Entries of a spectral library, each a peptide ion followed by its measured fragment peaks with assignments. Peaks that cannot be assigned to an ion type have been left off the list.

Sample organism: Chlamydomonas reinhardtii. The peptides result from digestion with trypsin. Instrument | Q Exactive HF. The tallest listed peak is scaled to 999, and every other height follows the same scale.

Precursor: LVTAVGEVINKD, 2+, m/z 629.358
185.1647 280 a2
213.1600 181 b2
228.1345 71 int AVG
244.1279 58 y2-H2O
254.1497 72 int VTA-H2O
262.1402 103 y2
272.1596 70 int VTA
286.1396 107 int VGE
296.1967 94 b3-H2O
314.2071 56 b3
359.1560 168 y3-NH3
367.2364 88 b4-H2O
376.1815 310 y3
489.2686 180 y4
588.3354 173 y5
670.3734 218 b7
774.3995 439 y7
873.4713 409 y8
1045.5437 999 y10
Chance of being right: 99%

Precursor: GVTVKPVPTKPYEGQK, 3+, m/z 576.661
102.0552 12 E immonium
129.1023 226 a2
136.0754 23 Y immonium
147.1126 29 y1
157.0972 32 b2
197.1281 26 int PV
226.1544 21 int KP
240.1332 62 b3-H2O
258.1444 49 b3
261.1228 26 int PY
327.2024 69 int PTK
332.1917 52 y3
339.2013 46 b4-H2O
357.2106 34 b4
361.1806 69 y6²⁺
461.2328 68 y4
624.2963 111 y5
681.4260 165 b7
721.3475 999 y6
1047.5487 578 y9
1243.6653 406 y11
Chance of being right: 99%